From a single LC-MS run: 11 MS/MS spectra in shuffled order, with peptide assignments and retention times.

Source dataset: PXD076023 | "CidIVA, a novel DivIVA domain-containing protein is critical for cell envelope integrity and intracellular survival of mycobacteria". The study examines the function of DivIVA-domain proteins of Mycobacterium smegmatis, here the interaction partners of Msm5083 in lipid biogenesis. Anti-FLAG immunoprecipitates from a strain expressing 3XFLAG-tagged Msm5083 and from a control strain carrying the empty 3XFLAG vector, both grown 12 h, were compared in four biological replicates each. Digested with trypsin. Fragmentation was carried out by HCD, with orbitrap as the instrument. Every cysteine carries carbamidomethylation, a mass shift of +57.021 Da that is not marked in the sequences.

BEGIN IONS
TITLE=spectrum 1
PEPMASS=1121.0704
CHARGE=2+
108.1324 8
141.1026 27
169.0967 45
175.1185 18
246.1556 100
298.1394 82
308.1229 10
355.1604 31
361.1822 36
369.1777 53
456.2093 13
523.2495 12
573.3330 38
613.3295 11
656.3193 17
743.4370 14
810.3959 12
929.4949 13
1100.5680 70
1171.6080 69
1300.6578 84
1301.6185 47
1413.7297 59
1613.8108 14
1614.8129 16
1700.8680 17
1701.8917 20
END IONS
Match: TAPAEASSLLEAGNADAVLVDAR (almost certain, 99%)
Labelled peaks:
- y1, 175.1185
- y2, 246.1556
- y3, 361.1822
- y5, 573.3330
- y7, 743.4370
- y9, 929.4949
- y11, 1100.5680
- y12, 1171.6080
- y13, 1300.6578
- y14, 1413.7297
- y17, 1700.8680
- b6-H2O, 523.2495
- b9-H2O, 810.3959
- int AP-CO, 141.1026
- int AP, 169.0967
- int PAE, 298.1394
- int APAE, 369.1777
- int PAEAS, 456.2093
Recorded at 88.4 min

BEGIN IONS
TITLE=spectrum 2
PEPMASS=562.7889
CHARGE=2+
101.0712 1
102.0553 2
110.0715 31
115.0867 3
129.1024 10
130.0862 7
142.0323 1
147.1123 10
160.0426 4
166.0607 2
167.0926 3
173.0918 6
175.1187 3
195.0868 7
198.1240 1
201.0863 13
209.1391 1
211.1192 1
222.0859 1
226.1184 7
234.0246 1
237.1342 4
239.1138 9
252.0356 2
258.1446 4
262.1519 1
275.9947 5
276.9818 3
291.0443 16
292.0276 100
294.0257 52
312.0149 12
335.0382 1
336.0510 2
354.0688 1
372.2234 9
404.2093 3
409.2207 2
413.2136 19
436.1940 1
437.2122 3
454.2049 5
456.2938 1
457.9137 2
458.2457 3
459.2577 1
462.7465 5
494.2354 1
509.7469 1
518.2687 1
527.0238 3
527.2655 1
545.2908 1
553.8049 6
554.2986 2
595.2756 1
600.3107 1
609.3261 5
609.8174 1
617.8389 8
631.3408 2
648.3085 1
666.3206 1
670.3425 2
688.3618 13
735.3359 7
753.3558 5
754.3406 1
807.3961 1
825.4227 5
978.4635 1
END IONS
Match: AEVHGTASPQK (almost certain, 99%)
Labelled peaks:
- y1, 147.1123
- y3, 372.2234
- y4, 459.2577
- y6, 631.3408
- y7, 688.3618
- y8, 825.4227
- y8++, 413.2136
- y9++, 462.7465
- y10++, 527.2655
- b2, 201.0863
- b4, 437.2122
- b5, 494.2354
- b6, 595.2756
- b7, 666.3206
- b8, 753.3558
- b10, 978.4635
- y1-H2O, 129.1024
- y1-NH3, 130.0862
- y2-NH3, 258.1446
- y7-H2O, 670.3425
- y8-H2O++, 404.2093
- y10-H2O++, 518.2687
- b7-H2O, 648.3085
- b8-H2O, 735.3359
- a2, 173.0918
- a4, 409.2207
- imm(Q), 101.0712
- imm(E), 102.0553
- imm(H), 110.0715
Recorded at 11.1 min

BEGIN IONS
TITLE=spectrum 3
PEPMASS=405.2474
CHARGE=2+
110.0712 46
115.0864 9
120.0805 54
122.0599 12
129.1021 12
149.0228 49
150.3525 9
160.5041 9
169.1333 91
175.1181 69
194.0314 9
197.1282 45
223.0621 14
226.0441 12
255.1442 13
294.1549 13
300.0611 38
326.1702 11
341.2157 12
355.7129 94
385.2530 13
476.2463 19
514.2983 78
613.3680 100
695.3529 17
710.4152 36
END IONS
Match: VPVEIPR (almost certain, 98%)
Labelled peaks:
- y1, 175.1181
- y3, 385.2530
- y4, 514.2983
- y5, 613.3680
- y6, 710.4152
- y6++, 355.7129
- b2, 197.1282
- y2-NH3, 255.1442
- a2, 169.1333
- int PVE, 326.1702
Recorded at 40.7 min

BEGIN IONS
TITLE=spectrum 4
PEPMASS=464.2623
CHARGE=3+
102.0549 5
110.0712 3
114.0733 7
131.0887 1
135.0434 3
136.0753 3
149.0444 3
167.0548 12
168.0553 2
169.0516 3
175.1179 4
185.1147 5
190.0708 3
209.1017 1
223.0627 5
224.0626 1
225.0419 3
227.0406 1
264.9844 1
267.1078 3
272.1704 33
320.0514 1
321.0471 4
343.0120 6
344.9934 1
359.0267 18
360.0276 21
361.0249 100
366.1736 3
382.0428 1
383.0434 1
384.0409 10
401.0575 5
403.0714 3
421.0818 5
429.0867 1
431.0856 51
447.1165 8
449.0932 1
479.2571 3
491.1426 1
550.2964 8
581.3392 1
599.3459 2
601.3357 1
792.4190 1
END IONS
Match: HEVLAIEVLDPR (almost certain, 99%)
Labelled peaks:
- y1, 175.1179
- y2, 272.1704
- y5, 599.3459
- b2, 267.1078
- b3, 366.1736
- b4, 479.2571
- b5, 550.2964
- b7, 792.4190
- y5-H2O, 581.3392
- imm(E), 102.0549
- imm(H), 110.0712
Recorded at 74.5 min

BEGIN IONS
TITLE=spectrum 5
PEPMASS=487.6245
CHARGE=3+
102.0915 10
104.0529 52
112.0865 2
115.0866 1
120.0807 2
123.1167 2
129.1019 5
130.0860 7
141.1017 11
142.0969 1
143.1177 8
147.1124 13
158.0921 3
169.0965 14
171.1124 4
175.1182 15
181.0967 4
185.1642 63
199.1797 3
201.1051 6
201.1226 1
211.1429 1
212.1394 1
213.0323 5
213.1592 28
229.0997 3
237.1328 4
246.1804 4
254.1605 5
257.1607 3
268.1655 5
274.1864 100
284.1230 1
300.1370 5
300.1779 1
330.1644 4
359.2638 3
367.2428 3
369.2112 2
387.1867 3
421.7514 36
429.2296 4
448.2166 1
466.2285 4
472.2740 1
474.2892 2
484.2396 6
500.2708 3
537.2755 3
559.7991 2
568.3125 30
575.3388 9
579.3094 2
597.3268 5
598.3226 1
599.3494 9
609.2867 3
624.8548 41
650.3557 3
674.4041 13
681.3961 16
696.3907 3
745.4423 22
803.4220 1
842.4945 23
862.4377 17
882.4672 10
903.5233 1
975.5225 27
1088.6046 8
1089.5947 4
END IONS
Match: VILPRPGEPLDVR (almost certain, 99%)
Labelled peaks:
- y1, 175.1182
- y2, 274.1864
- y5, 599.3494
- y5++, 300.1779
- y8, 882.4672
- y10++, 568.3125
- y11++, 624.8548
- y12++, 681.3961
- b2, 213.1592
- b7++, 367.2428
- y1-NH3, 158.0921
- y2-NH3, 257.1607
- y10-NH3++, 559.7991
- a2, 185.1642
- int LP, 211.1429
- int PR, 254.1605
- int PGE, 284.1230
- int PRPGE, 537.2755
- int PGEPLD, 609.2867
- imm(R-NH3), 112.0865
Recorded at 62.5 min

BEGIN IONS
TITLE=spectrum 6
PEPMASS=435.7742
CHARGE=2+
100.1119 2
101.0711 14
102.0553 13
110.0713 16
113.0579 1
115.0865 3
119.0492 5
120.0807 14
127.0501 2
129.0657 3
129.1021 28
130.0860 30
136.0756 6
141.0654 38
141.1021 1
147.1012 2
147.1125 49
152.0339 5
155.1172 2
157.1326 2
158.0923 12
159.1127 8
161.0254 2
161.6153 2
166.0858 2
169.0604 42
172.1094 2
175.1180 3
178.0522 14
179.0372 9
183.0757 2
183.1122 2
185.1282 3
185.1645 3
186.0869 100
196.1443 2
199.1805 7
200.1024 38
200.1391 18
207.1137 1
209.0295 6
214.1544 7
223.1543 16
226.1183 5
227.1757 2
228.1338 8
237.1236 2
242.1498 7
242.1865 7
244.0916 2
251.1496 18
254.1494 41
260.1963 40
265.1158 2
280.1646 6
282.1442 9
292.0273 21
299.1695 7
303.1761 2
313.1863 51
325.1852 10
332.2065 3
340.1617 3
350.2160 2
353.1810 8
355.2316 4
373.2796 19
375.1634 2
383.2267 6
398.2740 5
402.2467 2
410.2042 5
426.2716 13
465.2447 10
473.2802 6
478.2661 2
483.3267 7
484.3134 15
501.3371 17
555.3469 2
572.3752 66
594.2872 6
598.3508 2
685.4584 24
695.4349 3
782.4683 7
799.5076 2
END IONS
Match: ANIAQILK (almost certain, 99%)
Labelled peaks:
- y1, 147.1125
- y2, 260.1963
- y3, 373.2796
- y4, 501.3371
- y5, 572.3752
- y6, 685.4584
- y7, 799.5076
- b2, 186.0869
- b3, 299.1695
- y1-H2O, 129.1021
- y1-NH3, 130.0860
- y2-H2O, 242.1865
- y4-H2O, 483.3267
- y4-NH3, 484.3134
- y5-NH3, 555.3469
- y7-NH3, 782.4683
- b2-NH3, 169.0604
- b3-NH3, 282.1442
- b4-NH3, 353.1810
- a2, 158.0923
- int IA-CO, 157.1326
- int AQ-CO, 172.1094
- int IA, 185.1282
- int IL-CO, 199.1805
- int AQ, 200.1024
- int NI-CO, 200.1391
- int QI-CO, 214.1544
- int IL, 227.1757
- int NI, 228.1338
- int QI, 242.1498
- int IAQ, 313.1863
- int QIL, 355.2316
- int IAQI, 426.2716
- imm(Q), 101.0711
Recorded at 50.1 min

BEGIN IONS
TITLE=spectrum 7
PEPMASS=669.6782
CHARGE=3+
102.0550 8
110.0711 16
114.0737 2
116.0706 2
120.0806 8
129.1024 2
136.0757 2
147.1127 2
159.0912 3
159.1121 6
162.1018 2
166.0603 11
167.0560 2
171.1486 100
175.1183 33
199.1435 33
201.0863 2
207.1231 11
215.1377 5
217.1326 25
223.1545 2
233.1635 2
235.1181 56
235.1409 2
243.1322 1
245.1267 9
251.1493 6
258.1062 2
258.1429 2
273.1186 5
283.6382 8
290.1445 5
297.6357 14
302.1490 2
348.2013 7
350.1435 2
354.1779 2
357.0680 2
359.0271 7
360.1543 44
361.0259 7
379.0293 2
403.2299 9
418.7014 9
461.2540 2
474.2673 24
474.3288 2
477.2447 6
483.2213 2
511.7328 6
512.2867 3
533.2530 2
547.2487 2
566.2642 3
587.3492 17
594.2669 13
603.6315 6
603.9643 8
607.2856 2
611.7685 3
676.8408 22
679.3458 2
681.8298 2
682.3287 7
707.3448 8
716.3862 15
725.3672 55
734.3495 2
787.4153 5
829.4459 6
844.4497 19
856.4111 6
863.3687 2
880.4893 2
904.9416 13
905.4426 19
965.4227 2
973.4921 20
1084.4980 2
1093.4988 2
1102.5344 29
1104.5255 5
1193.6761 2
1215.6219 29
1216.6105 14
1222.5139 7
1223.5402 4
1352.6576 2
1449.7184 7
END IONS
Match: VVPFDPHLEEGAEIALDR (almost certain, 99%)
Labelled peaks:
- y1, 175.1183
- y2, 290.1445
- y3, 403.2299
- y4, 474.2673
- y5, 587.3492
- y6, 716.3862
- y8, 844.4497
- y9, 973.4921
- y10, 1102.5344
- y11, 1215.6219
- y12++, 676.8408
- y13, 1449.7184
- y13++, 725.3672
- y15++, 856.4111
- y16++, 904.9416
- y16+++, 603.6315
- b2, 199.1435
- y2-NH3, 273.1186
- a2, 171.1486
- int AE, 201.0863
- int PH-CO, 207.1231
- int LE-CO, 215.1377
- int PF-CO, 217.1326
- int HL-CO, 223.1545
- int PH, 235.1181
- int LE, 243.1322
- int PF, 245.1267
- int HL, 251.1493
- int EGA, 258.1062
- int PHL, 348.2013
- int DPH, 350.1435
- int PFD, 360.1543
- int PHLE, 477.2447
- int PFDPH, 594.2669
- int PFDPHL, 707.3448
- imm(E), 102.0550
- imm(H), 110.0711
- imm(F), 120.0806
- y16+++ iso1, 603.9643
- y16++ iso1, 905.4426
Recorded at 86.2 min

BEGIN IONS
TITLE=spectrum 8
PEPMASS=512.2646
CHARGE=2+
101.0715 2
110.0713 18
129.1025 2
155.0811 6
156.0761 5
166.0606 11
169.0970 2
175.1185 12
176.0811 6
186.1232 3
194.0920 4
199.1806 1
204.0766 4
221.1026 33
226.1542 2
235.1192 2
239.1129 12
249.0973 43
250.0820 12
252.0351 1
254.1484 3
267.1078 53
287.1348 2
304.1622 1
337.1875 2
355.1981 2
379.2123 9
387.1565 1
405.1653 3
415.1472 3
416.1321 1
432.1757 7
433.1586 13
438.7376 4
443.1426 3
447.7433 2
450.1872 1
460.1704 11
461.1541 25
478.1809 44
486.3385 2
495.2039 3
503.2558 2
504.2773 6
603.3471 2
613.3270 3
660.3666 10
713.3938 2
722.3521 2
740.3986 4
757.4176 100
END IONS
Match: EHPGVTVER (almost certain, 99%)
Labelled peaks:
- y1, 175.1185
- y2, 304.1622
- y4, 504.2773
- y5, 603.3471
- y6, 660.3666
- y7, 757.4176
- y7++, 379.2123
- y8++, 447.7433
- b2, 267.1078
- y2-NH3, 287.1348
- y7-NH3, 740.3986
- y8-H2O++, 438.7376
- b2-H2O, 249.0973
- a2, 239.1129
- prec-H2O++, 503.2558
- int PG, 155.0811
- int HP, 235.1192
- int PGV, 254.1484
- int PGVT, 355.1981
- imm(H), 110.0713
Recorded at 15.1 min

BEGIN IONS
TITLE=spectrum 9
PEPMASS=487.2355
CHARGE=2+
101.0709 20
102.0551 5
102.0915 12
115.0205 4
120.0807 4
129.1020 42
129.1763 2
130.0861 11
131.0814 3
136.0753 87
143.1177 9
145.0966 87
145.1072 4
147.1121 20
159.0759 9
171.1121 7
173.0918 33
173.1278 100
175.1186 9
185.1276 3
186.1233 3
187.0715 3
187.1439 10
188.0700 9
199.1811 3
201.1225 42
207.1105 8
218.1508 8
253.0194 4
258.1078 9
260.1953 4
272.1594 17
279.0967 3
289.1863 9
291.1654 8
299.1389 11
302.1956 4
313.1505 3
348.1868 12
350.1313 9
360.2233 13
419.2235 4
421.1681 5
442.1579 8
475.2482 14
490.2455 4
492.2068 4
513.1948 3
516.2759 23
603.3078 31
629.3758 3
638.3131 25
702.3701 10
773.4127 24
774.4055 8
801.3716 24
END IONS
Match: TAYYDAAAK (almost certain, 99%)
Labelled peaks:
- y1, 147.1121
- y2, 218.1508
- y3, 289.1863
- y4, 360.2233
- y5, 475.2482
- y6, 638.3131
- y7, 801.3716
- b2, 173.0918
- y1-H2O, 129.1020
- y1-NH3, 130.0861
- y2-NH3, 201.1225
- y3-NH3, 272.1594
- a2, 145.0966
- int DA-CO, 159.0759
- int DA, 187.0715
- int DAA, 258.1078
- int YD, 279.0967
- int YDA, 350.1313
- int YDAA, 421.1681
- int YYD, 442.1579
- int AYYD, 513.1948
- imm(Y), 136.0753
Probable co-eluting peptide: SIAVSPAGSGK/2 at m/z 487.27, with y3 291.1654, y4 348.1868, y5 419.2235, y6 516.2759, y7 603.3078, y9 773.4127
Recorded at 20.9 min

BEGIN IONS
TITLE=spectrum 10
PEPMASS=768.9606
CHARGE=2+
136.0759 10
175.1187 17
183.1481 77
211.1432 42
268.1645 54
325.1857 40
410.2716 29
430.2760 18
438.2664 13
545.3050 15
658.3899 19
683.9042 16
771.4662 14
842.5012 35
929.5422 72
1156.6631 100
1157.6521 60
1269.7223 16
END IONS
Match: VAPLGGISALLDIAAR (almost certain, 99%)
Labelled peaks:
- y1, 175.1187
- y4, 430.2760
- y5, 545.3050
- y6, 658.3899
- y7, 771.4662
- y8, 842.5012
- y9, 929.5422
- y12, 1156.6631
- y14++, 683.9042
- b3, 268.1645
- b5, 438.2664
- a5, 410.2716
- int PL-CO, 183.1481
- int PL, 211.1432
- int PLGG, 325.1857
Recorded at 105.7 min

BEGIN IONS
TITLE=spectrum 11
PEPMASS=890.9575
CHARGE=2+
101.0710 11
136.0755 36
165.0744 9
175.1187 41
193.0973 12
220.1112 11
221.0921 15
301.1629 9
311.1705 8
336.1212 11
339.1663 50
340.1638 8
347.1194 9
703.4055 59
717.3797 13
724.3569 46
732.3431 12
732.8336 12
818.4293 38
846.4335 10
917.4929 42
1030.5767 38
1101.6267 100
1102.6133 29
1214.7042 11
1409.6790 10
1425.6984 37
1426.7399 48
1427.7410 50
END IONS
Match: GYDSSGIALVDGGTLTVR (almost certain, 99%)
Labelled peaks:
- y1, 175.1187
- y7, 703.4055
- y8, 818.4293
- y9, 917.4929
- y10, 1030.5767
- y11, 1101.6267
- y12, 1214.7042
- b2, 221.0921
- b3, 336.1212
- a2, 193.0973
- int DSSG, 347.1194
- imm(Y), 136.0755
Recorded at 83.7 min